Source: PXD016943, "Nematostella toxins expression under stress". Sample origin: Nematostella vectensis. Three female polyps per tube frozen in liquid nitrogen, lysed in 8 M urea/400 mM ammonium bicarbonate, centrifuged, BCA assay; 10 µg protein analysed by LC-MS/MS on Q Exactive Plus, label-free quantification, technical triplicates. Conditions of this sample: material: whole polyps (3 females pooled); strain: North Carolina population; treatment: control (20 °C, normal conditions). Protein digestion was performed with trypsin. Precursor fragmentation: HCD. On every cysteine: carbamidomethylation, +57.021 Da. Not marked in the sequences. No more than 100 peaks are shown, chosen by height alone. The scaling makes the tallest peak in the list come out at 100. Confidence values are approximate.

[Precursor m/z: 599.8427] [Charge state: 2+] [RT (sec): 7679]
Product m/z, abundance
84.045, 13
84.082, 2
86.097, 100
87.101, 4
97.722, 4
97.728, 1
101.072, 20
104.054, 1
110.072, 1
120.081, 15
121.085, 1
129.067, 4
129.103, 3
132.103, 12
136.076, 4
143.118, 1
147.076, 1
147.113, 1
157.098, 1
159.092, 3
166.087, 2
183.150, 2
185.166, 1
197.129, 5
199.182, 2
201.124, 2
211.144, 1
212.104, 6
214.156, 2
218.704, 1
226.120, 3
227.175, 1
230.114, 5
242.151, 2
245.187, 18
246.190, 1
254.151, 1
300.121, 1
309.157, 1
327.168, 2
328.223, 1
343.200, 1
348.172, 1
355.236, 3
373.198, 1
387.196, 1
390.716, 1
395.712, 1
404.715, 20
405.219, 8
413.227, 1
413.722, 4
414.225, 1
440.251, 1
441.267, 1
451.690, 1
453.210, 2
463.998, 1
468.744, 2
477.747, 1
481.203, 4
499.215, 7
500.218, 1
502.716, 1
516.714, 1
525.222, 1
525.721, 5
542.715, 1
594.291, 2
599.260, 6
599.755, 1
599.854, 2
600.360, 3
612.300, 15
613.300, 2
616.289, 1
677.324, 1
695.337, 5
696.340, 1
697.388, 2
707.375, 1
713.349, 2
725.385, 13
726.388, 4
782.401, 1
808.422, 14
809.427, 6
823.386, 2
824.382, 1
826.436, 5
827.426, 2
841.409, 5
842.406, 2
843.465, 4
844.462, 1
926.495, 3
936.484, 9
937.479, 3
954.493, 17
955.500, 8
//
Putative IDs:
* IPGATGDLTQLL (0.85)
* none of these (0.15)
Chemical formula: C53H91N13O18
Calculated monoisotopic mass: 1197.6605 Da
Error: +8.6 ppm
Explained intensity: 67%
Backbone bonds with an ion: 7 of 11
Protein's organism: Nematostella vectensis
Observed mass: 1197.671 Da
Order taken from the database: I1-P2, G3-T5, G6-D7
Peak assignments:
  84.045 imm. Q-NH3
  86.097 imm. L/I
  87.101 imm. L/I 13C
  101.072 imm. Q
  129.067 internal GA
  132.103 y_1
  183.150 a_2
  211.144 b_2
  212.104 internal TQ-H2O
  214.156 internal QL-CO
  226.120 internal PGA
  227.175 y_2-H2O
  230.114 internal TQ
  242.151 internal QL
  245.187 y_2
  246.190 y_2 13C
  327.168 internal PGAT
  343.200 internal LTQ
  355.236 y_3-H2O
  440.251 b_5
  499.215 internal PGATGD
  500.218 internal PGATGD 13C
  594.291 b_7-H2O
  612.300 b_7
  613.300 b_7 13C
  697.388 a_8
  707.375 b_8-H2O
  725.385 b_8
  726.388 b_8 13C
  808.422 b_9-H2O
  809.427 b_9-H2O 13C
  826.436 b_9
  926.495 a_10
  936.484 b_10-H2O
  937.479 b_10-H2O 13C
  954.493 b_10
  955.500 b_10 13C